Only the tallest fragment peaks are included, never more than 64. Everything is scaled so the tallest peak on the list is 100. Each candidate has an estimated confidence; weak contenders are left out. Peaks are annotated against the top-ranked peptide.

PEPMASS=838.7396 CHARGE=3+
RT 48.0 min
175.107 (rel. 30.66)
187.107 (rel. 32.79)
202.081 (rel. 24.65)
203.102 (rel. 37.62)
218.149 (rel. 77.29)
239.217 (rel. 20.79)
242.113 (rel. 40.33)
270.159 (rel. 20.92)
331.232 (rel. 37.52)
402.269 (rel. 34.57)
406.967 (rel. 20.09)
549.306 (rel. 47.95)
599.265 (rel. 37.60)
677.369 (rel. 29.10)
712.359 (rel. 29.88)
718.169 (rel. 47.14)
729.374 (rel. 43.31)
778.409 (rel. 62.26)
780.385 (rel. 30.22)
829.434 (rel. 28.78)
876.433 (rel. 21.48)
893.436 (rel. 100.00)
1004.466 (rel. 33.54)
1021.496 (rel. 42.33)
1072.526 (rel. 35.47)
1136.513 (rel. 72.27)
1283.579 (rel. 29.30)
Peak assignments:
y2 218.149
y3 331.232
y4 402.269
y5 549.306
y7 778.409
y8 893.436
y9 1021.496
y10 1136.513
y11 1283.579
b2 203.102
b7 729.374
y8-CH4SO 829.434
y9-NH3 1004.466
y10-CH4SO 1072.526
b3-H2O 242.113
b6-NH3 599.265
a2 175.107
internal SN 202.081
Top hit: TTGLENLSLTSNFDQDTQM[Oxidation]ALAK
P(correct): 0.99
Other possibilities: -
Mods: oxidation on M19 | Mass error: +0.6 ppm | Protein: L,D-TPase catalytic domain-containing protein (DDB_G0279747, Q54WD2) | Location: 55-77 | Organism: Dictyostelium discoideum

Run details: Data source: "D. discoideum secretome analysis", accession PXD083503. The biological source of the sample is Dictyostelium discoideum. Recorded for this sample: material: culture supernatant (secretome); treatment: starvation; time: 6 h; medium: phosphate buffer-sorbitol with 100 µM CaCl2. Protein cleavage by trypsin. Instrument of acquisition: Q Exactive.